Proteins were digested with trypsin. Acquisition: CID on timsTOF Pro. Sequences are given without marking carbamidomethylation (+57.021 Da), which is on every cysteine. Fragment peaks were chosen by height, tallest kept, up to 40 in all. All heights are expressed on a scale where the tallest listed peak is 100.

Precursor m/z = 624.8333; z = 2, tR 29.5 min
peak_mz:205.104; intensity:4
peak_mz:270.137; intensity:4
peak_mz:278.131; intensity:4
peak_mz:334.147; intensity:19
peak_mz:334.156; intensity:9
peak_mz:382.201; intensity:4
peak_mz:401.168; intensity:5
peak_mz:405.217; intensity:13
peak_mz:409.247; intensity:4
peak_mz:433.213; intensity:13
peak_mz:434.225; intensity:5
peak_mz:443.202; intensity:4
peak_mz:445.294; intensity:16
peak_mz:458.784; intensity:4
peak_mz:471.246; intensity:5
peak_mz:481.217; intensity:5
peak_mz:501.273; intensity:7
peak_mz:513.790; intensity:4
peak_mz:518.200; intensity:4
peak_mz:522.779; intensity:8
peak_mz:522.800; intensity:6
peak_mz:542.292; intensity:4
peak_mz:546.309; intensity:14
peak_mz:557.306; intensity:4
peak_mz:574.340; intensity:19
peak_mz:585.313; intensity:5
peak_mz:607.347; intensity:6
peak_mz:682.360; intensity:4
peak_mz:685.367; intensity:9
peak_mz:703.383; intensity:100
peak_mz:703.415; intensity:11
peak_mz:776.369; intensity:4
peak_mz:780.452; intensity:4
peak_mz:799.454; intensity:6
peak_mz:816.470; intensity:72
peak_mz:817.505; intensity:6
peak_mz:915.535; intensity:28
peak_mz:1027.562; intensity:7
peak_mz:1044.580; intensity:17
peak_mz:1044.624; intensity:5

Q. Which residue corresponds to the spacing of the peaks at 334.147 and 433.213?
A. Gap 99.066: valine (V), residue mass 99.068.

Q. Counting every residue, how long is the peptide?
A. Residues: 11.

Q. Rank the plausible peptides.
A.
- GFEVIEEAKAR [firm, 99%]

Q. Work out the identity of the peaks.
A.
mz,ion
334.147,b3
405.217,a4
433.213,b4
445.294,y4
513.790,y9-H2O++
522.800,y9++
557.306,y5-NH3
574.340,y5
685.367,y6-H2O
703.383,y6
816.470,y7
915.535,y8
1027.562,y9-NH3
1044.580,y9

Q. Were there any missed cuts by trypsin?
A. Count: 1. Location: after K9.

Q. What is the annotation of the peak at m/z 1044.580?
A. You are looking at y9 at m/z 1044.580, which corresponds to the last 9 residues (EVIEEAKAR), charge 1+.

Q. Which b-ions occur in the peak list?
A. b3 and b4.

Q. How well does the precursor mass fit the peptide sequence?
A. m/z (calc) = 624.8328; error = +0.8 ppm.